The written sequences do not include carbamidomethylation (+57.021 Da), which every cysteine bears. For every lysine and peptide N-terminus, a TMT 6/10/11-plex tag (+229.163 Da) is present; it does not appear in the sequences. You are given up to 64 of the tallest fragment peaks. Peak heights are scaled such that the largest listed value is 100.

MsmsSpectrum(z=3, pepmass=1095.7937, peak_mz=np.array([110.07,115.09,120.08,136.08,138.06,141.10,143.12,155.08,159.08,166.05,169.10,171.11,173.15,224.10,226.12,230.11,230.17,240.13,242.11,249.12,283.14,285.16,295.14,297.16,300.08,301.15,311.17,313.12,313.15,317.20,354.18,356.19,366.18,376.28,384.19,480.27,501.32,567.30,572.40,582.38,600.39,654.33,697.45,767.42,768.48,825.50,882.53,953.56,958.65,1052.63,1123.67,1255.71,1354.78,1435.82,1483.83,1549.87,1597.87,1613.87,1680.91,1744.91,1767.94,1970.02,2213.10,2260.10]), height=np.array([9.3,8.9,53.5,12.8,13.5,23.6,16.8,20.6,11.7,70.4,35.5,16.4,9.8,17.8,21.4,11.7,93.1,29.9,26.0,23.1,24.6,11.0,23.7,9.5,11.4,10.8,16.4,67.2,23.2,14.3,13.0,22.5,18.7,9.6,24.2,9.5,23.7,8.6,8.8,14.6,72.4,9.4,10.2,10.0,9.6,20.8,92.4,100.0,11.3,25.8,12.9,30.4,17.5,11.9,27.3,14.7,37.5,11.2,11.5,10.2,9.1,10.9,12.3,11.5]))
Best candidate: SYSSLMKVENM(ox)SSNQDGNDS(ph)DEFM(ox)
Reliability: 0.45
Other candidates: SYSSLMKVENM(ox)SS(ph)NQDGNDSDEFM(ox) (0.25); SYSSLMKVENM(ox)S(ph)SNQDGNDSDEFM(ox) (0.25)
The site of the modification is ambiguous.
Protein match: Coiled-coil domain-containing protein 25 (CCDC25, Q86WR0); Protein positions: 185-208; Organism: Homo sapiens
Peak annotations, assuming the first:
m/z 120.08: imm(F)
m/z 136.08: imm(Y)
m/z 166.05: y(1)
m/z 230.17: tag ion
m/z 249.12: y(2)-CH4SO
m/z 313.12: y(2)
m/z 317.20: b(1)
m/z 480.27: b(2)
m/z 567.30: b(3)
m/z 654.33: b(4)
m/z 767.42: b(5)
m/z 1255.71: b(7)
m/z 1354.78: b(8)
m/z 1483.83: b(9)
m/z 1597.87: b(10)
m/z 1680.91: b(11)-CH4SO
m/z 1744.91: b(11)
m/z 1767.94: b(12)-CH4SO

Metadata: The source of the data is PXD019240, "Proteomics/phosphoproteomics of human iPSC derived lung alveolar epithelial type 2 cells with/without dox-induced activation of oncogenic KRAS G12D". Sampled organism(s): Homo sapiens. Sample conditions: strain: iPSC line with NKX2-1 GFP and SFTPC tdTomato reporters; material: iPSC-derived alveolar epithelial type 2 cells; genotype: doxycycline-inducible KRAS G12D in AAVS1; extract: phosphopeptide enrichment; tmt mix: doxycycline vs vehicle. Digestion protease: trypsin. Spectra were acquired on Q Exactive HF-X. Multiply charged fragments may be listed at their singly charged m/z, since the data were charge-deconvoluted.